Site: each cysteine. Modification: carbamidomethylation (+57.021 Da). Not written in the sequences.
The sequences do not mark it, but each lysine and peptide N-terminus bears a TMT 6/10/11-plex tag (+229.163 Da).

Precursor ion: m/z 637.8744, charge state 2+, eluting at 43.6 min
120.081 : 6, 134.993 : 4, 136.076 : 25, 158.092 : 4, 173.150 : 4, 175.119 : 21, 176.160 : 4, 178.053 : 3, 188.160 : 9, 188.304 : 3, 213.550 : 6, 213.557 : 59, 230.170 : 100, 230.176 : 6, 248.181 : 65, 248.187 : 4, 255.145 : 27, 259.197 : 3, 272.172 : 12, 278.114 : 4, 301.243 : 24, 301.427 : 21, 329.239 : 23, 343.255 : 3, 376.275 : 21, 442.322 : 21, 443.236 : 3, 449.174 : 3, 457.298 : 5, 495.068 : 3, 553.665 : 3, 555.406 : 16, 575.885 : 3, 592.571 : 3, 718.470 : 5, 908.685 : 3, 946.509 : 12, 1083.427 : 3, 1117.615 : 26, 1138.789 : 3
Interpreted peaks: {"136.076": "imm Y", "158.092": "y1-17", "175.119": "y1", "230.170": "cleaved tag", "255.145": "y2-17", "272.172": "y2", "301.243": "a1", "329.239": "b1", "442.322": "b2", "443.236": "y4", "449.174": "int(YNGN)", "555.406": "b3", "718.470": "b4", "946.509": "y8"}
Call: VLIYNGNPR - confident, 99%
Modifications: only the fixed ones
Chemical formula: C55[13C]4H96N15[15N]O15
Calculated monoisotopic mass: 1273.7346 Da
Share of listed intensity explained: 52%
Bond coverage: 7 of 8
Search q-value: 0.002
Protein match: Integrin alpha-8 (Itga8, A2ARA8)
Location: 418-426
Organism: Mus musculus
Observed mass: 1273.734 Da
Order not shown by the fragments: G6-N7

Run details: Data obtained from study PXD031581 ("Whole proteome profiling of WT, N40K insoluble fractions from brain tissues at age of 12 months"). Sample organism: Mus musculus. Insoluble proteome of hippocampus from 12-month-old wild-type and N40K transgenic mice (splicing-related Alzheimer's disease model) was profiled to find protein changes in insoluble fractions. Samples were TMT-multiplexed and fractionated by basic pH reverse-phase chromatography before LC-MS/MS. Recorded for this sample: run type: fraction series; material: hippocampus; time: 12 months of age; extract: RIPA-insoluble fraction (8 M urea, 2% SDS); tmt mix: wild type and N40K transgenic; fraction: 28. Protease used: trypsin. How were the spectra acquired? On Q Exactive HF, using HCD.